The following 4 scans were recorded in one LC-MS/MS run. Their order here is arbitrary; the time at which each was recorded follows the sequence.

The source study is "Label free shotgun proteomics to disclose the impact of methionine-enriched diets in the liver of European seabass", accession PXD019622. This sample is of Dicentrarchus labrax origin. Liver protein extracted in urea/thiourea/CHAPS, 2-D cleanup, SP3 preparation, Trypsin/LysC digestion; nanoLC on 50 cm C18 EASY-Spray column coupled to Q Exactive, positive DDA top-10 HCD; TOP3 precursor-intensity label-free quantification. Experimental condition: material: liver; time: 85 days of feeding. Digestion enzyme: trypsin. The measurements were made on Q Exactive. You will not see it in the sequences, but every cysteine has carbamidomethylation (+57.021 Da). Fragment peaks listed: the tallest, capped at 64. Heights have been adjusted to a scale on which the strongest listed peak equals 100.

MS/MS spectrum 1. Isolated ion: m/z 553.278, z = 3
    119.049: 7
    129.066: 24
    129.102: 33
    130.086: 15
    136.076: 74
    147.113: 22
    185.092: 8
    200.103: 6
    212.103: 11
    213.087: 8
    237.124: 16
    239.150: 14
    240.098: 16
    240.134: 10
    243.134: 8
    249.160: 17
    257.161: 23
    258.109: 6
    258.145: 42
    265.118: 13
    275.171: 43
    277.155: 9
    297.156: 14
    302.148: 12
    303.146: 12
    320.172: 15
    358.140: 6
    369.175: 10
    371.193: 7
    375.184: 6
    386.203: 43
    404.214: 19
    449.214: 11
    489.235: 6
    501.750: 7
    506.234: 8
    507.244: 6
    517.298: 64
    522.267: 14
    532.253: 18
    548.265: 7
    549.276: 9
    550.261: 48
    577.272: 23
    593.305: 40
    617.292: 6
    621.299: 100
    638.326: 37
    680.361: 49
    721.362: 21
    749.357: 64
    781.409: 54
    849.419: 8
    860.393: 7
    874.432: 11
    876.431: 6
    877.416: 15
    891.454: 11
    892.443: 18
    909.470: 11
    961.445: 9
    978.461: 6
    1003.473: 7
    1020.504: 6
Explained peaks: 147.113 (y1), 275.171 (y2), 404.214 (y3), 517.298 (y4), 680.361 (y5), 781.409 (y6), 909.470 (y7), 320.172 (b2), 449.214 (b3), 550.261 (b4), 621.299 (b5), 749.357 (b6), 375.184 (b6²⁺), 877.416 (b7), 978.461 (b8), 129.102 (y1-H2O), 130.086 (y1-NH3), 257.161 (y2-H2O), 258.145 (y2-NH3), 386.203 (y3-H2O), 891.454 (y7-H2O), 892.443 (y7-NH3), 1020.504 (y8-NH3), 303.146 (b2-NH3), 532.253 (b4-H2O), 302.148 (b5-H2O²⁺), 860.393 (b7-NH3), 961.445 (b8-NH3), 522.267 (a4), 593.305 (a5), 721.362 (a6), 849.419 (a7), 200.103 (internal-AQ), 237.124 (internal-TY-CO), 240.098 (internal-EQ-H2O), 243.134 (internal-LE), 249.160 (internal-YL-CO), 258.109 (internal-EQ), 265.118 (internal-TY), 277.155 (internal-YL), 371.193 (internal-LEQ), 507.244 (internal-TYLE), 136.076 (imm Y)
Peptide call: YRETAQQTYLEQK
Match probability: 99%
Alternative assignments: none in contention
Eluted at 26.4 min

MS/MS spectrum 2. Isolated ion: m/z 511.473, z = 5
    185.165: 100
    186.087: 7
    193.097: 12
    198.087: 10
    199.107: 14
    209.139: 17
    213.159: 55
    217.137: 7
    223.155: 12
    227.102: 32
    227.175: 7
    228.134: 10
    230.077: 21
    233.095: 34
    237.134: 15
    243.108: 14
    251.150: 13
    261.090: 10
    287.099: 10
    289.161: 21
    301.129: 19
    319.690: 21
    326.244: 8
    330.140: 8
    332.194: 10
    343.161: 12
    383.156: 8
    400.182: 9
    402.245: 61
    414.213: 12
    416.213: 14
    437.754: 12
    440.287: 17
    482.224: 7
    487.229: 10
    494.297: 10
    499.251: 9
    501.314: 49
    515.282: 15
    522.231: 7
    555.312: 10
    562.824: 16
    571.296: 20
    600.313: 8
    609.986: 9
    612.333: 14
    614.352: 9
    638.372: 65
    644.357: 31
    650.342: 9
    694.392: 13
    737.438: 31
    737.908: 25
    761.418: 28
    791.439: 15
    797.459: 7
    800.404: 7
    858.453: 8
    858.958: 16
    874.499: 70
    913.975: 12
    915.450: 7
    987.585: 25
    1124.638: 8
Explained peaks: 289.161 (y3), 402.245 (y4), 501.314 (y5), 638.372 (y6), 319.690 (y6²⁺), 737.438 (y7), 874.499 (y8), 437.754 (y8²⁺), 987.585 (y9), 494.297 (y9²⁺), 1124.638 (y10), 562.824 (y10²⁺), 644.357 (y11²⁺), 858.453 (y16²⁺), 213.159 (b2), 326.244 (b3), 440.287 (b4), 555.312 (b5), 612.333 (b6), 913.975 (y17-H2O²⁺), 185.165 (a2), 186.087 (internal-GQ), 199.107 (internal-PE-CO), 209.139 (internal-HV-CO), 223.155 (internal-HI-CO), 227.102 (internal-PE), 228.134 (internal-IN), 230.077 (internal-ND), 237.134 (internal-HV), 243.108 (internal-GGQ), 251.150 (internal-HI), 287.099 (internal-NDG), 301.129 (internal-YH), 330.140 (internal-GGQS), 343.161 (internal-IND), 400.182 (internal-INDG), 414.213 (internal-YHI), 487.229 (internal-SVYH), 858.958 (y16²⁺ isotope)
Peptide call: IVINDGPEGGQSVYHIHVHVLGGR
Match probability: 99%
Alternative assignments: none in contention
Eluted at 72.6 min

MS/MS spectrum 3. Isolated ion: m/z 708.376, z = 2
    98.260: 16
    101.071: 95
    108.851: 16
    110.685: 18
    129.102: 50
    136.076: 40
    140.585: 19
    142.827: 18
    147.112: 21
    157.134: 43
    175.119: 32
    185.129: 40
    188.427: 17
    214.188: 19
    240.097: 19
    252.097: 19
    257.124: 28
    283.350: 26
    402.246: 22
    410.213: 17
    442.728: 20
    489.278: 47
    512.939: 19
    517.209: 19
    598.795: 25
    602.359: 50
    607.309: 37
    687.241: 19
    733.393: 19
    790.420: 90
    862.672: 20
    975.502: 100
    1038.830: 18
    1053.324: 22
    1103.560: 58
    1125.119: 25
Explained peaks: 175.119 (y1), 402.246 (y4), 489.278 (y5), 602.359 (y6), 733.393 (y7), 790.420 (y8), 975.502 (y10), 1103.560 (y11), 185.129 (b2), 607.309 (y12-H2O²⁺), 157.134 (a2), 257.124 (internal-QQ), 101.071 (imm Q)
Peptide call: ALQQGQGMLSGIGR
Match probability: 99%
Alternative assignments: none in contention
Eluted at 66.3 min

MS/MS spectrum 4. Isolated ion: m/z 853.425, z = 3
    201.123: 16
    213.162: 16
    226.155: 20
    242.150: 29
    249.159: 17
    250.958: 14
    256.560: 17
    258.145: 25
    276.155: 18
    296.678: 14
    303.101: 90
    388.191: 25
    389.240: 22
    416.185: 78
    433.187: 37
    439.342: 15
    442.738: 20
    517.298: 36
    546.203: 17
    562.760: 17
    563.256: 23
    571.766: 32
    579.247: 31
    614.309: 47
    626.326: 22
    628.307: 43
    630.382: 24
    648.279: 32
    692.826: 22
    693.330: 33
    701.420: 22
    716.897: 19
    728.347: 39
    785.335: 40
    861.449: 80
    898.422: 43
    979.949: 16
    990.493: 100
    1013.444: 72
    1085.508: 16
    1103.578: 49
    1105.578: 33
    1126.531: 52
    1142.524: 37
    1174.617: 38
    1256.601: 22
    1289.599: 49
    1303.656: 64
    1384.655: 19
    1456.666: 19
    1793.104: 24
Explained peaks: 276.155 (y2), 389.240 (y3), 517.298 (y4), 630.382 (y5), 701.420 (y6), 861.449 (y7), 990.493 (y8), 1103.578 (y9), 1174.617 (y10), 1303.656 (y11), 226.155 (b2), 626.326 (b5), 1085.508 (b9), 1142.524 (b10), 571.766 (b10²⁺), 628.307 (b11²⁺), 1384.655 (b12), 692.826 (b12²⁺), 728.347 (b13²⁺), 258.145 (y2-H2O), 562.760 (b10-H2O²⁺), 563.256 (b10-NH3²⁺), 242.150 (internal-LQ), 693.330 (b12²⁺ isotope)
Peptide call: KPERDEWGSGIEALECALQLEK
Match probability: 99%
Alternative assignments: none in contention
Eluted at 127.4 min